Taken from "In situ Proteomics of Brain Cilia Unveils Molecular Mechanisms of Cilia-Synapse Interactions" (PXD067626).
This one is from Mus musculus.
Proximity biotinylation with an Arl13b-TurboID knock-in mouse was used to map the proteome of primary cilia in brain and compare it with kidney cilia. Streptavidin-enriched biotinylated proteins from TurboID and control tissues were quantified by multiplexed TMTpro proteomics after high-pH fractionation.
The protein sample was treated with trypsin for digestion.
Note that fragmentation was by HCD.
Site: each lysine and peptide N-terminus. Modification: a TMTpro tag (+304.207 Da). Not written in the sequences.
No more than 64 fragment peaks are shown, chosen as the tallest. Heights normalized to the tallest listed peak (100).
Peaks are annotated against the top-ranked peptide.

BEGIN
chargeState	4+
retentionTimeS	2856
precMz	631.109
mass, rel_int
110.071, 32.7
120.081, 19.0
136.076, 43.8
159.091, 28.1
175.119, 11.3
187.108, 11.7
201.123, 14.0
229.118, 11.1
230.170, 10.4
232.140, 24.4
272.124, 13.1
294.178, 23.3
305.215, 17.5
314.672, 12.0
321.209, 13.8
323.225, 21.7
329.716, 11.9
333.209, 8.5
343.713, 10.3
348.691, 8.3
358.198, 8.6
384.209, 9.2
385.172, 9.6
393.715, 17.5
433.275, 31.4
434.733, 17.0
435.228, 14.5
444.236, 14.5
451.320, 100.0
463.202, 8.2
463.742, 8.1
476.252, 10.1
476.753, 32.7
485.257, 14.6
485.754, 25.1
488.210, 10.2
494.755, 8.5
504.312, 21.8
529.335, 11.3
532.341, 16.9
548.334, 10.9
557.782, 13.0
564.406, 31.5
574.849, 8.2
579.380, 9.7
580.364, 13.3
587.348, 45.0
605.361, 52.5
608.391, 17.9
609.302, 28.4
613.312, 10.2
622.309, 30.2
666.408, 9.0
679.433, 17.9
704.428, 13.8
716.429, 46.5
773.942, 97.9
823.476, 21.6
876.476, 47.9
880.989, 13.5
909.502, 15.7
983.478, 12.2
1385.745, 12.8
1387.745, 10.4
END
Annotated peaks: 451.320 y1 | 564.406 y2 | 679.433 y3 | 608.391 y8 2+ | 716.429 y10 2+ | 773.942 y11 2+ | 823.476 y12 2+ | 880.989 y13 2+ | 909.502 y14 2+ | 433.275 b1 | 504.312 b2 | 605.361 b3 | 704.428 b4 | 876.476 b6 | 587.348 b3-H2O | 201.123 internal-TV | 229.118 internal-LD | 272.124 internal-VGD | 488.210 internal-N[+0.9840]TDR | 305.215 whole tag
Proposed peptide: QATVGDVN[+0.9840]TDRPGLLDLK
Assignment confidence: 98%
Runners-up: nothing close
Modifications: deamidation on N8
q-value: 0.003
Organism: Mus musculus
Neutral mass: 2520.407 Da